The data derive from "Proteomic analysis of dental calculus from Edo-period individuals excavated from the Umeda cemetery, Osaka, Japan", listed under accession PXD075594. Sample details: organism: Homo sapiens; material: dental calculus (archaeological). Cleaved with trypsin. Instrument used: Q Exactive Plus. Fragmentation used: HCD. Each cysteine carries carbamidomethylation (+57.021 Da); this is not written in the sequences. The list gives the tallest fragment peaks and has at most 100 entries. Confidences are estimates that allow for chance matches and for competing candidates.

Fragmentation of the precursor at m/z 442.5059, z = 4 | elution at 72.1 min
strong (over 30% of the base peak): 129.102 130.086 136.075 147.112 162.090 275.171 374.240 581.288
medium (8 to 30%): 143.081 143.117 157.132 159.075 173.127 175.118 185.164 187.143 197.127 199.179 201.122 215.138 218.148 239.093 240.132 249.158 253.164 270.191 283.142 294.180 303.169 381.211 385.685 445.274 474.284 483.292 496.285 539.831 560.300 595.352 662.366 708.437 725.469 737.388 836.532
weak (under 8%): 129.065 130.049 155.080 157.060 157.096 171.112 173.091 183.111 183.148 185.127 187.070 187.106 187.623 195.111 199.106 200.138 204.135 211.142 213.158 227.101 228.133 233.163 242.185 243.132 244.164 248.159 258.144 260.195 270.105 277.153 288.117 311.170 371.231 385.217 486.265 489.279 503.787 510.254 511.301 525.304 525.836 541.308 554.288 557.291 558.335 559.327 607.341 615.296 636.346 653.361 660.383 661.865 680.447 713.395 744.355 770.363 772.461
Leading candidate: LRPEVLKEIQ(deam)DAVGAK
Conf.: 0.98
Alternatives: nothing close
Modifications: deamidation on Q10
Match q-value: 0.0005
Stretches of unproven order: L1-R2, P3-E4
Marked peaks:
ion	m/z
GA internal	129.065
y1-H2O	129.102
y1-NH3	130.086
AV-CO internal	143.117
y1	147.112
VG internal	157.096
DA-CO internal	159.075
AV internal	171.112
b3-H2O++	175.118
VL-CO internal	185.164
DA internal	187.070
y4++	187.623
PE-CO internal	199.106
y2-H2O	200.138
y2-NH3	201.122
VL internal	213.158
EI-CO internal	215.138
y2	218.148
PE internal	227.101
AVG internal	228.133
b4-NH3++	240.132
LK internal	242.185
EI internal	243.132
b2-NH3	253.164
y3-NH3	258.144
b2	270.191
y3	275.171
y4	374.240
y5	445.274
b8-H2O++	474.284
b8++	483.292
b4	496.285
b9++	539.831
y6	560.300
b5	595.352
b11++	661.865
b11++ iso1	662.366
b6	708.437
b7	836.532